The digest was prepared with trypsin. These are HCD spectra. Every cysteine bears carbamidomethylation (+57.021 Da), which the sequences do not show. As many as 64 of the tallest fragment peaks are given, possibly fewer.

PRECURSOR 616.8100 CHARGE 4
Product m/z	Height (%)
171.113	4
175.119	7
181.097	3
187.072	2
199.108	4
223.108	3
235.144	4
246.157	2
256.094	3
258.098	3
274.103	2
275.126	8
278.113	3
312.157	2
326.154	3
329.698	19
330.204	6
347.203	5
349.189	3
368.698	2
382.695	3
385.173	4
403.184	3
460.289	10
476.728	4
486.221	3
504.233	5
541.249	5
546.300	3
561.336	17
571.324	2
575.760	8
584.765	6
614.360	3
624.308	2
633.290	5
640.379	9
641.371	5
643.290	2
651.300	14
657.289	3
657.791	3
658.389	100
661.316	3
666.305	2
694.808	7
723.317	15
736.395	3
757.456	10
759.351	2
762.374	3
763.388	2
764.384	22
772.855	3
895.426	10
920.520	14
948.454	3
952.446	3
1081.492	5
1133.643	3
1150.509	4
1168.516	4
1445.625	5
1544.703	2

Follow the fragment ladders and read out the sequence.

For the precursor at m/z 616.8100 in charge state 4+, the neutral mass is 2463.211 Da.

y fragments, read from the C-terminus, starting with one water and one proton (19.018):
y1 175.119: +156.101 = R
y2 246.157: +71.038 = A
y3 347.203: +101.046 = T
y4 460.289: +113.086 = L/I
y5 561.336: +101.047 = T
y6 658.389: +97.053 = P
y7 757.456: +99.067 = V
y8 920.520: +163.064 = Y
y? 1133.643: +213.123 = perhaps G + R, or N + V (order unknown)
Final y -> MH+: 1330.58 = a gap that this step does not resolve

The b ladder begins at 1.007 (a proton) and is read from the N-terminus:
b2 275.126: +274.119 = a mass that would fit H + H
b3 403.184: +128.058 = Q
b4 504.233: +101.049 = T
b5 651.300: +147.067 = F
b6 764.384: +113.084 = L/I
b7 895.426: +131.042 = M
b8 952.446: +57.020 = G
b9 1081.492: +129.046 = E
b10 1168.516: +87.024 = S
b? 1445.625: +277.109 = perhaps N + Y (order unknown)
b? 1544.703: +99.078 = V

Joining the ladders at b 1168.516 and y 1133.643: 163.07 = Y
Joining the ladders at b 1445.625 and y 1133.643: 114.04 = a mass that would fit N, or G + G

Putting the steps together: <gap 274.119>QTFLMGESY<gap 114.04>VYVPTLTAR. This is not a full sequence. Read L as L or I.

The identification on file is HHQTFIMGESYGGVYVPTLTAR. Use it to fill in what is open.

The gap of 274.119 is HH, calculated 274.118.
The gap of 114.04 is GG, calculated 114.043.
The peptide's calculated mass is 2463.201 Da.

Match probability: 0.99
Fragment matches: {"y1": 175.119, "y2": 246.157, "y3": 347.203, "y4": 460.289, "y5": 561.336, "y6": 658.389, "y6++": 329.698, "y7": 757.456, "y8": 920.520, "y11": 1133.643, "b2": 275.126, "b3": 403.184, "b4": 504.233, "b5": 651.300, "b5++": 326.154, "b6": 764.384, "b6++": 382.695, "b7": 895.426, "b8": 952.446, "b8++": 476.728, "b9": 1081.492, "b9++": 541.249, "b10": 1168.516, "b10++": 584.765, "b12++": 694.808, "b13": 1445.625, "b13++": 723.317, "b14": 1544.703, "b14++": 772.855, "y6-H2O": 640.379, "b3-H2O": 385.173, "b4-H2O": 486.221, "b5-H2O": 633.290, "b10-H2O": 1150.509, "b10-H2O++": 575.760, "b11-H2O++": 657.289, "a6": 736.395, "internal PT-CO": 171.113, "internal PT-H2O": 181.097, "internal GE": 187.072, "internal PT": 199.108, "internal GES-H2O": 256.094, "internal GES": 274.103, "internal YGG": 278.113, "b11-H2O++ 13C": 657.791}